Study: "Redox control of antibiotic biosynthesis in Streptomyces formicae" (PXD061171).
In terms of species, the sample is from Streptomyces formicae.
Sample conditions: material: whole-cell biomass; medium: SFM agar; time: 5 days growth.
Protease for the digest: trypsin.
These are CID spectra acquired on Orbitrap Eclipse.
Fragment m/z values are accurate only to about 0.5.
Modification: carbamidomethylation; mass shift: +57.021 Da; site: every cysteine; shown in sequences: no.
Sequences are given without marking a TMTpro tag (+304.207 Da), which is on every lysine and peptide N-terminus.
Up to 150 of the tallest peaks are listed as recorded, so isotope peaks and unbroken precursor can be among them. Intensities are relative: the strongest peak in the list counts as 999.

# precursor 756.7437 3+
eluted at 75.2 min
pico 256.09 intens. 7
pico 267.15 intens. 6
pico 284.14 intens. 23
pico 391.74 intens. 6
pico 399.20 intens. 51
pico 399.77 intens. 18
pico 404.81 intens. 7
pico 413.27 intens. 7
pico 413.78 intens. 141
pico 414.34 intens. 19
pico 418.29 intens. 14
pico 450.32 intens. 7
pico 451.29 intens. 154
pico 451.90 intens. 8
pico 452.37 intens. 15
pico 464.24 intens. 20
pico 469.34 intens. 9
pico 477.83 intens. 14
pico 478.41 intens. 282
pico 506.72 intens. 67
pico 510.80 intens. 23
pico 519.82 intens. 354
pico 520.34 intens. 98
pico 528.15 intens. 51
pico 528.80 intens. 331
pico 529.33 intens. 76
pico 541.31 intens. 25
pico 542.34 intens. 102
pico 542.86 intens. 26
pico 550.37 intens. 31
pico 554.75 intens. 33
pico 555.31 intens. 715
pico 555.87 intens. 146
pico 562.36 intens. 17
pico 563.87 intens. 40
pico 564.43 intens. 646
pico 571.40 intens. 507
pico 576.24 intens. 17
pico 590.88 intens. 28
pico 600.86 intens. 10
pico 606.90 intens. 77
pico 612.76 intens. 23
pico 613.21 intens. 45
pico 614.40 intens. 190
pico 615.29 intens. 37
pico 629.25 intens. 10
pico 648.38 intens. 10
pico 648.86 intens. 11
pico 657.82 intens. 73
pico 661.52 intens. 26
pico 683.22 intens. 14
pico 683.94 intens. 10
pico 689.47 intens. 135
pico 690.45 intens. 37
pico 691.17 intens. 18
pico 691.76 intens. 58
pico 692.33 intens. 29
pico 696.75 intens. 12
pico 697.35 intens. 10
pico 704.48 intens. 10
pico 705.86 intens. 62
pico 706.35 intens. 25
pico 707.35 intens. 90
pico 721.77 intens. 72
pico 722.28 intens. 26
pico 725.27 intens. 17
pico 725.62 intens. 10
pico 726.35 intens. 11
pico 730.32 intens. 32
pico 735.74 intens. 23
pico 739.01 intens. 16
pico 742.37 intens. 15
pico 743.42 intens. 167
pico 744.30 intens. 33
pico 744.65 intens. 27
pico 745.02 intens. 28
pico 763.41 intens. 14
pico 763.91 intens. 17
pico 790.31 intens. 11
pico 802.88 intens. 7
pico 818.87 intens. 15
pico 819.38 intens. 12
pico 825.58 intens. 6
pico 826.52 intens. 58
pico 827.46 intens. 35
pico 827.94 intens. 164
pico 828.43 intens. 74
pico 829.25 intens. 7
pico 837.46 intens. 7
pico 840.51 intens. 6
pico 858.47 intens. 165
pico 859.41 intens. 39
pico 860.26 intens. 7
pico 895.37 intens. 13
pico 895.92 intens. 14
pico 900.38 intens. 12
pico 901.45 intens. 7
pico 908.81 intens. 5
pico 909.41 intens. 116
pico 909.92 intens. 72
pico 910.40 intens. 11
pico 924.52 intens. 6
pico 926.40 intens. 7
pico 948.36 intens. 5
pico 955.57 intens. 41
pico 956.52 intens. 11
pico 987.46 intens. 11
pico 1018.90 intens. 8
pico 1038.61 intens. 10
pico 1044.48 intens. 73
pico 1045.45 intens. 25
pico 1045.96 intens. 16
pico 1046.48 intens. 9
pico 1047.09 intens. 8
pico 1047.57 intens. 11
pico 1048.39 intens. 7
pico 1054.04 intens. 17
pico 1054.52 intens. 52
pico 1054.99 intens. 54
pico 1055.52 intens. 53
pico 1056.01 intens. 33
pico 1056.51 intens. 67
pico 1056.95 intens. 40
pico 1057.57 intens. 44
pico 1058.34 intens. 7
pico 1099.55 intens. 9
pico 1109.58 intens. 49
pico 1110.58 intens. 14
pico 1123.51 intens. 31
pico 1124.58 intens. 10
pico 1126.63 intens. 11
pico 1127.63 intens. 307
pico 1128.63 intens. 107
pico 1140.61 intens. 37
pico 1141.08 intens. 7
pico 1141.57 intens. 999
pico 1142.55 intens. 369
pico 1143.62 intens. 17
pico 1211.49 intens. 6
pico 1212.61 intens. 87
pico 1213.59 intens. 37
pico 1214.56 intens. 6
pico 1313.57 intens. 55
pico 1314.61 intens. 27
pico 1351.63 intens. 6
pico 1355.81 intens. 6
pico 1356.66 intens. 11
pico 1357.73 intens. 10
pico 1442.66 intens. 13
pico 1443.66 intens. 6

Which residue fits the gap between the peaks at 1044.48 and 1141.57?
A gap of 97.09 fits proline (P), residue mass 97.05.

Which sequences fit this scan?
LTGLHETAPWDEYK
Certainty: confident, 99%
Other candidates: nothing close

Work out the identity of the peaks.
m/z 451.29: y1 +K
m/z 614.40: y2 +Y
m/z 743.42: y3 +E
m/z 858.47: y4 +D
m/z 1044.48: y5 +W
m/z 1141.57: y6 +P
m/z 571.40: y6 2+
m/z 1212.61: y7 +A
m/z 606.90: y7 2+
m/z 1313.57: y8 +T
m/z 721.77: y9 2+ +E
m/z 689.47: b4
m/z 826.52: b5 +H
m/z 413.78: b5 2+
m/z 955.57: b6 +E
m/z 478.41: b6 2+
m/z 1056.51: b7 +T
m/z 528.80: b7 2+
m/z 1127.63: b8 +A
m/z 564.43: b8 2+
m/z 612.76: b9 2+ +P
m/z 705.86: b10 2+ +W
m/z 827.94: b12 2+ +DE
m/z 909.41: b13 2+ +Y
m/z 1123.51: y6-H2O
m/z 519.82: b7-H2O 2+
m/z 1109.58: b8-H2O
m/z 555.31: b8-H2O 2+
m/z 615.29: y2 iso1
m/z 690.45: b4 iso1
m/z 744.30: y3 iso1
m/z 827.46: b5 iso1
m/z 859.41: y4 iso1
m/z 956.52: b6 iso1
m/z 1045.45: y5 iso1
m/z 1110.58: b8-H2O iso1
m/z 1124.58: y6-H2O iso1
m/z 1128.63: b8 iso1
m/z 1142.55: y6 iso1
m/z 1213.59: y7 iso1
m/z 1314.61: y8 iso1

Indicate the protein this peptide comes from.
Glutamine synthetase (KY5_2206, A0A291Q710), residues 273 to 286.

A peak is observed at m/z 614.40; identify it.
m/z 614.40 is y2: the last 2 residues (YK), charge 1+.

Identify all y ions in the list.
y1, y2, y3, y4, y5, y6, y7, y8 and y9.